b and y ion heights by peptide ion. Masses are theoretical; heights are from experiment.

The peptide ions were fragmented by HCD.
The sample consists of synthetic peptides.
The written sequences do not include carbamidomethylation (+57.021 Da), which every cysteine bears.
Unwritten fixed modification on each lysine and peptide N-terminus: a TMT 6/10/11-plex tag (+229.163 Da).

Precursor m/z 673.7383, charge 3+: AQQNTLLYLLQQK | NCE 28
316.700 : 10 y3²⁺ | 373.242 : 10 y4²⁺ | 376.276 : 83 y1 | 504.334 : 90 y2 | 632.393 : 100 y3 | 745.477 : 67 y4 | 772.415 : 23 b5 | 858.561 : 20 y5 |
885.499 : 43 b6 | 998.583 : 70 b7 | 1021.624 : 13 y6 | 1161.646 : 27 b8 | 1274.731 : 23 b9 | 1387.815 : 10 b10

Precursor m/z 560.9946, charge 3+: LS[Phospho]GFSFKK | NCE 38
343.254 : 71 b1 | 367.270 : 15 y2²⁺ | 376.276 : 42 y1 | 440.805 : 29 y3²⁺ | 484.321 : 44 y4²⁺ | 510.253 : 9 b2 | 557.855 : 20 y5²⁺ | 586.366 : 100 y6²⁺ |
653.354 : 4 b7²⁺ | 669.865 : 3 y7²⁺ | 733.534 : 3 y2 | 967.634 : 2 y4

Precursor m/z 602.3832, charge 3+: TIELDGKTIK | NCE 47
331.218 : 100 b1 | 376.276 : 79 y1 | 444.302 : 37 b2 | 474.336 : 2 y4²⁺ | 489.360 : 29 y2 | 502.847 : 26 y5²⁺ | 560.361 : 3 y6²⁺ | 573.345 : 55 b3 |
590.407 : 27 y3 | 608.371 : 6 b7²⁺ | 616.903 : 4 y7²⁺ | 658.895 : 3 b8²⁺ | 681.424 : 3 y8²⁺ | 686.429 : 11 b4 | 737.966 : 2 y9²⁺ | 801.456 : 35 b5 |
858.477 : 7 b6 | 1004.687 : 2 y5 | 1119.714 : 2 y6

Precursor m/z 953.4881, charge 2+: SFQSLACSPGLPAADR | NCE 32
175.119 : 100 y1 | 290.146 : 7 y2 | 317.202 : 46 b1 | 361.183 : 7 y3 | 432.220 : 7 y4 | 464.271 : 35 b2 | 529.273 : 70 y5 | 592.329 : 46 b3 |
642.357 : 9 y6 | 679.361 : 48 b4 | 699.378 : 11 y7 | 792.445 : 45 b5 | 796.431 : 54 y8 | 863.482 : 50 b6 | 883.463 : 34 y9 | 1023.513 : 40 b7 |
1043.494 : 35 y10 | 1110.545 : 44 b8 | 1114.531 : 51 y11 | 1227.615 : 25 y12 | 1264.619 : 25 b10 | 1314.647 : 37 y13 | 1377.703 : 41 b11 | 1442.706 : 19 y14 |
1545.793 : 3 b13 | 1589.774 : 18 y15 | 1731.857 : 18 b15

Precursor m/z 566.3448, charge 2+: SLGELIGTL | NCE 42
132.102 : 8 y1 | 233.150 : 7 y2 | 317.202 : 7 b1 | 430.286 : 6 b2 | 487.308 : 11 b3 | 616.350 : 100 b4 | 729.434 : 51 b5 | 842.518 : 5 b6 |
899.540 : 4 b7